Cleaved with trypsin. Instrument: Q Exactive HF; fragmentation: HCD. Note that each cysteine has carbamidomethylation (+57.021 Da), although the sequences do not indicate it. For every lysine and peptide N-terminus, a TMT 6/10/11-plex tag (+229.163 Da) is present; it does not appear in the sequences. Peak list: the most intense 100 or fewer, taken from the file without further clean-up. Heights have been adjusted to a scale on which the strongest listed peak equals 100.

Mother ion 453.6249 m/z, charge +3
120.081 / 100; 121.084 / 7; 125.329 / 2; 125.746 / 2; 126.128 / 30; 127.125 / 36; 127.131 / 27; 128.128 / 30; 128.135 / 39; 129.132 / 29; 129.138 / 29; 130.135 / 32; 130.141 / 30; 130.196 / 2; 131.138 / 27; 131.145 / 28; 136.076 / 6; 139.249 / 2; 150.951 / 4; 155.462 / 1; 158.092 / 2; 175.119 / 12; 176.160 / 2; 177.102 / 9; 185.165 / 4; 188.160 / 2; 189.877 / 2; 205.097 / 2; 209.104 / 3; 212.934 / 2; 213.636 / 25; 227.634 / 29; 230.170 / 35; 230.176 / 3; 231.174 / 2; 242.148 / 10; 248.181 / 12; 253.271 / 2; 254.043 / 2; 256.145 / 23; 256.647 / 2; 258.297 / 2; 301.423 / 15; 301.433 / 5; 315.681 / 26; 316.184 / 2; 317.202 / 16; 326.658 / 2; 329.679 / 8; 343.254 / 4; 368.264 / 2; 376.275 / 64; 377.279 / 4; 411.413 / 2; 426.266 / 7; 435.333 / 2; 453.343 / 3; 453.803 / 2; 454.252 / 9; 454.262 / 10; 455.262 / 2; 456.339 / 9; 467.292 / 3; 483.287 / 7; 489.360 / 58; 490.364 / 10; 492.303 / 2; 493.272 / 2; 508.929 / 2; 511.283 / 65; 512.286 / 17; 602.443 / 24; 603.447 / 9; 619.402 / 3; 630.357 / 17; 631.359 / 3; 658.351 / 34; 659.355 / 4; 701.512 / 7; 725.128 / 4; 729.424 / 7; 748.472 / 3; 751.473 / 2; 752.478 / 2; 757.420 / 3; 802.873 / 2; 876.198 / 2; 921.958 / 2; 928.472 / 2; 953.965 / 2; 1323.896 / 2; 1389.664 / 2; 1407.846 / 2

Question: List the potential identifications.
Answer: SHGFVILK
Confidence in the match: 0.99

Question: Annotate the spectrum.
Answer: 376.275 y1, 489.360 y2, 602.443 y3, 701.512 y4, 317.202 b1, 227.634 b2^2+, 511.283 b3, 256.145 b3^2+, 658.351 b4, 329.679 b4^2+, 757.420 b5, 493.272 b3-H2O, 426.266 a2, 483.287 a3, 630.357 a4, 729.424 a5, 177.102 int. GF-CO, 205.097 int. GF, 120.081 imm F, 230.170 cleaved tag, 126.128 reporter ion, 127.125 reporter ion, 127.131 reporter ion, 128.128 reporter ion, 128.135 reporter ion, 129.132 reporter ion, 129.138 reporter ion, 130.135 reporter ion, 130.141 reporter ion, 131.138 reporter ion, 131.145 reporter ion, 121.084 imm F 13C, 231.174 cleaved tag 13C, 256.647 b3^2+ 13C, 377.279 y1 13C, 490.364 y2 13C, 512.286 b3 13C, 603.447 y3 13C, 631.359 a4 13C, 659.355 b4 13C

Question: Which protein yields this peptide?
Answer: Receptor-interacting serine/threonine-protein kinase 1 (Ripk1, Q60855), residues 38 to 45.

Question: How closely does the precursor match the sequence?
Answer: With a calculated m/z of 453.6235, the error comes to +3.0 ppm.